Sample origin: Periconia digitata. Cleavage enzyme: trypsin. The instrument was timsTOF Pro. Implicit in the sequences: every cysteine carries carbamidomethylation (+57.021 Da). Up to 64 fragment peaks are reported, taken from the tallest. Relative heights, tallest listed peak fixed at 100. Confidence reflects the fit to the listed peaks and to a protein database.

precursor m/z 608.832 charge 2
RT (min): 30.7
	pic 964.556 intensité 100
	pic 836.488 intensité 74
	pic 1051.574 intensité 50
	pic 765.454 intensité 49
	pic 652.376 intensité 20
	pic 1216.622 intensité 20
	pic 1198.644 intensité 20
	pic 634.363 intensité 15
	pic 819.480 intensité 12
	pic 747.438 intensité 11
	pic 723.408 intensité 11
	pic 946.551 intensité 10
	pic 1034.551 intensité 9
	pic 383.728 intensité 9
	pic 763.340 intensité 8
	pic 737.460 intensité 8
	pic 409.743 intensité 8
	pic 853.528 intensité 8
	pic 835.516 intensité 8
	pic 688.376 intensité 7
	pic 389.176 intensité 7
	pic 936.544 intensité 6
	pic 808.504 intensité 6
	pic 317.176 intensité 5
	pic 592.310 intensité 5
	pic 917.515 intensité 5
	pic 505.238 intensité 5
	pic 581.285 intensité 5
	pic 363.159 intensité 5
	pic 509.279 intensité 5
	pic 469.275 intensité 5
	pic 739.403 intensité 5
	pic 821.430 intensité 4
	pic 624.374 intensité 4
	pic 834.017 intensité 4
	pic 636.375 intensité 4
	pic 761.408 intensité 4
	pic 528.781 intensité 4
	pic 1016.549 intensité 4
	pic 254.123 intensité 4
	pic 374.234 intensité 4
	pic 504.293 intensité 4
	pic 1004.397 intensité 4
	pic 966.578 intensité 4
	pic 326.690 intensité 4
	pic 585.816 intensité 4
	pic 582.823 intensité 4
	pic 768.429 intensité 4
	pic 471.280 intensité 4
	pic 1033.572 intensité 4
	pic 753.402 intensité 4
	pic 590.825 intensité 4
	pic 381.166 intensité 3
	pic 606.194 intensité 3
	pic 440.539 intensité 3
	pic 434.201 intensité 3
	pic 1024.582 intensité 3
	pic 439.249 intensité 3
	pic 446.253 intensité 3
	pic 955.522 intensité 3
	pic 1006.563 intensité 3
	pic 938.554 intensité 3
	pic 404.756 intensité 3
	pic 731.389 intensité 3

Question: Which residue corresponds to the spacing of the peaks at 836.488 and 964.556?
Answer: The gap is 128.068, which matches glutamine (Q), residue mass 128.059.

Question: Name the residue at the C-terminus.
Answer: Phenylalanine (F)

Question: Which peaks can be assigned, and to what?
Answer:
964.556 → b9+
836.488 → b8+
1051.574 → b10+
765.454 → b7+
652.376 → b6+
634.363 → b6-H2O+
819.480 → b8-NH3+
747.438 → b7-H2O+
946.551 → b9-H2O+
1034.551 → b10-NH3+
737.460 → a7+
409.743 → b8-H2O++
917.515 → y8+
363.159 → y3-H2O+
624.374 → a6+
761.408 → y7+
374.234 → b7-H2O++
326.690 → b6++
1033.572 → b10-H2O+
381.166 → y3+
434.201 → y4-H2O+

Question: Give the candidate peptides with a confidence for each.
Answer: EGLRPVLAQSF
P(correct): 0.99

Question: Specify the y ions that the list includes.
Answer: y3, y7 and y8.